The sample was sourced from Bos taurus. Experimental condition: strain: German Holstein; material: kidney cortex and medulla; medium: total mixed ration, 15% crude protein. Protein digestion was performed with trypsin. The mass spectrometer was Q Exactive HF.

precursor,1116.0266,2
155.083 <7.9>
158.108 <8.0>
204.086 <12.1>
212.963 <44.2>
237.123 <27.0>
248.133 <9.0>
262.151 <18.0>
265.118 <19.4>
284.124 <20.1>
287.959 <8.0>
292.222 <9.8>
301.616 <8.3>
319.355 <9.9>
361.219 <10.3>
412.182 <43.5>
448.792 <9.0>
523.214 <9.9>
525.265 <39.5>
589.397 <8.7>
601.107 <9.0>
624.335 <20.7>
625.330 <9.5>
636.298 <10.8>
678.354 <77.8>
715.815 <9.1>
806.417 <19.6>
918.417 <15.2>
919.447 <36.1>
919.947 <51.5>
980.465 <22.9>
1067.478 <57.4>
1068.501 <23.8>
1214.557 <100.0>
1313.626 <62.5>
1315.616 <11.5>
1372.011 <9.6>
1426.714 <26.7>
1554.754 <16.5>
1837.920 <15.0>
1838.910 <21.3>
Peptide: TYEPGEQIVFSC[+71.0371]QPGYVSR 99%
Modifications: propionamide on C12
Formula: C99H147N25O32S
Error: +1.0 ppm
Bond coverage: 12 of 18
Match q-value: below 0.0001
Protein match: Beta-2-glycoprotein 1 (APOH, P17690)
Protein positions: 40-58
Observed mass: 2230.039 Da
Matched peaks: int(PG) = 155.083, a2 = 237.123, y2 = 262.151, b2 = 265.118, int(EPG) = 284.124, y3 = 361.219, int(PGEQ) = 412.182, int(PGEQI) = 525.265, int(PGEQIV) = 624.335, y6 = 678.354, y7 = 806.417, b8 = 918.417, y16^2 = 919.447, y16^2 iso1 = 919.947, y8 = 980.465, y9 = 1067.478, y10 = 1214.557, y11 = 1313.626, y12 = 1426.714, y13 = 1554.754